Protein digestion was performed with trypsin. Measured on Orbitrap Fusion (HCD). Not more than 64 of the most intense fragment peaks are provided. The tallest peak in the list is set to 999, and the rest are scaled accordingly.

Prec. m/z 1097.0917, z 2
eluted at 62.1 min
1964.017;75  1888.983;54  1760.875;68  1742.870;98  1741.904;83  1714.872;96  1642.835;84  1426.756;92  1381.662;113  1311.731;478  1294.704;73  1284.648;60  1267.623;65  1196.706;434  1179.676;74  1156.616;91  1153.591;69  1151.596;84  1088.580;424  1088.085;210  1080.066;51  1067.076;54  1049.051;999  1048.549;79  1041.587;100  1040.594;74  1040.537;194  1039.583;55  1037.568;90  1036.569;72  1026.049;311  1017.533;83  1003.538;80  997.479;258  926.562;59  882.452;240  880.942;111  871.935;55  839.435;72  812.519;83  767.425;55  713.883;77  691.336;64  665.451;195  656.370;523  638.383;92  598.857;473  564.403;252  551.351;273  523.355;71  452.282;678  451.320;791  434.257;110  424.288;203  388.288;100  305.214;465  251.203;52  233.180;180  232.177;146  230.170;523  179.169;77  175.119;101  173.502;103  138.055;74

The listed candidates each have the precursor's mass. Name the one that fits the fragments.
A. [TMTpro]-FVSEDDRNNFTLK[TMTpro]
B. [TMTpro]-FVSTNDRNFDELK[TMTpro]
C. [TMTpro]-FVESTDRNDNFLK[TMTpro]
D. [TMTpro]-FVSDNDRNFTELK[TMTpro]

Option: A; peptide: [TMTpro]-FVSEDDRNNFTLK[TMTpro].

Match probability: 99%
What each peak is: 305.214 intact tag, 424.288 a1, 451.320 y1, 452.282 b1, 523.355 a2, 551.351 b2, 564.403 y2, 598.857 y7++, 638.383 b3, 656.370 y8++, 665.451 y3, 691.336 b9++, 713.883 y9++, 767.425 b4, 812.519 y4, 871.935 b12++, 882.452 b5, 926.562 y5, 997.479 b6, 1088.085 precursor-H2O++, 1088.580 precursor-NH3++, 1179.676 y7-NH3, 1196.706 y7, 1267.623 b8, 1294.704 y8-NH3, 1311.731 y8, 1381.662 b9, 1426.756 y9, 1642.835 y11, 1714.872 a12, 1741.904 y12, 1742.870 b12